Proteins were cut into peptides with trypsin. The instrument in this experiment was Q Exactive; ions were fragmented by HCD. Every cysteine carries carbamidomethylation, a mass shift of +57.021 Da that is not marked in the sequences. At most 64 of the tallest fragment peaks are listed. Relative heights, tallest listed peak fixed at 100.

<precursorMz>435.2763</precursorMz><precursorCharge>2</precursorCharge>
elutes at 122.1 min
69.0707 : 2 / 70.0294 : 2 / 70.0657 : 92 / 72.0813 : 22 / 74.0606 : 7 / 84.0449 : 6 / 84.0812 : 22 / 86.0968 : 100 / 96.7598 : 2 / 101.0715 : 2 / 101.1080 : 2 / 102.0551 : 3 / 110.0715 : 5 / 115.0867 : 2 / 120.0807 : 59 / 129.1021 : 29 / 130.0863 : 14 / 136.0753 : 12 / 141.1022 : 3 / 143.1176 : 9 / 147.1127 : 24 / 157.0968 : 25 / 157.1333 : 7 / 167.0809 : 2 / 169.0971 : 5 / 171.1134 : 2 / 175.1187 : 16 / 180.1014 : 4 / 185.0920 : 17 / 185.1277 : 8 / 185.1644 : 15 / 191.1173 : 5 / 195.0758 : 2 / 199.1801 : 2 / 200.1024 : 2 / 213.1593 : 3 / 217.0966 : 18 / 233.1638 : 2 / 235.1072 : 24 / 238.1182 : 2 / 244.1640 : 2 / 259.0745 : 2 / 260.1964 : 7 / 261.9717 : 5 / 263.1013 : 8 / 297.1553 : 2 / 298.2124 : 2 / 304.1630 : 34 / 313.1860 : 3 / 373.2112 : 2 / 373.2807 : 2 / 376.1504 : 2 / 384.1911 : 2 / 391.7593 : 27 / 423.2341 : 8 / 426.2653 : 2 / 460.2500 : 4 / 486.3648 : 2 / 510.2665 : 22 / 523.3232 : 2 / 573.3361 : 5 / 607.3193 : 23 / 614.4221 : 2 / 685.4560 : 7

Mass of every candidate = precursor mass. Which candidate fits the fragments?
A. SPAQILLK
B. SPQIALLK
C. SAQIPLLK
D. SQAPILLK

Pick A, SPAQILLK. Matched b and y fragment ions: 9 for A, 6 for B, 4 for C and 6 for D.

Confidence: very high, 99%
Fragment matches:
86.0968 immonium L/I
70.0657 immonium P
129.1021 y1-H2O
391.7593 y7(2+)
157.0968 a2
147.1127 y1
84.0812 immonium K-NH3
185.0920 b2
130.0863 y1-NH3
685.4560 y6
260.1964 y2
84.0449 immonium Q-NH3
169.0971 int. PA
313.1860 int. AQI
141.1022 int. PA-CO
297.1553 int. PAQ
373.2807 y3
614.4221 y5
523.3232 int. PAQIL
101.0715 immonium Q
200.1024 int. AQ
486.3648 y4
167.0809 b2-H2O
101.1080 immonium K
238.1182 b3-H2O
384.1911 b4